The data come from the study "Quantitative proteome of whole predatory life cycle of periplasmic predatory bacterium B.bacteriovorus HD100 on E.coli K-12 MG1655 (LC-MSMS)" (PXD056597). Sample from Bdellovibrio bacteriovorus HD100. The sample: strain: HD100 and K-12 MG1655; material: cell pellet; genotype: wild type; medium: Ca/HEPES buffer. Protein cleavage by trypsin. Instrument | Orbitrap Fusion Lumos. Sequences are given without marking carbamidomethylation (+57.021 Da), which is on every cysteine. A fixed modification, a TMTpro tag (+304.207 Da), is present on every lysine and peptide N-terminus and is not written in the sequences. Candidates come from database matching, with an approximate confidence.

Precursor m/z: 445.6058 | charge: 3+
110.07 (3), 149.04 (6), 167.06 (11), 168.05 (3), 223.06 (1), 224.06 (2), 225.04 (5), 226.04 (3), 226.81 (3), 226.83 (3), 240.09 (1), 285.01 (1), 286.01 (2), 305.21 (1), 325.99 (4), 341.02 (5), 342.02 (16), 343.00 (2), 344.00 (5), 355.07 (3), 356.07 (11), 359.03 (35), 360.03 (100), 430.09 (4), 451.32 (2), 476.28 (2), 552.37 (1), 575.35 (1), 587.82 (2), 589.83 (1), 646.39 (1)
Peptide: GNVAHTK
Confidence in the match: very likely
Chemical formula: C46[13C]14H101N13[15N]4O16
Monoisotopic mass: 1333.7963 Da
Precursor mass error: -0.6 ppm
Intensity explained: 5%
Bonds covered: 5 of 6
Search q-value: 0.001
From protein: Flagellar biosynthetic protein FlhB (flhB, Q6MI50)
Position in protein: 24-30
Species: Bdellovibrio bacteriovorus
Measured neutral mass: 1333.796 Da
Marked peaks: 451.32 (y1); 552.37 (y2); 476.28 (b2); 575.35 (b3); 646.39 (b4); 110.07 (H immonium); 305.21 (cleaved tag)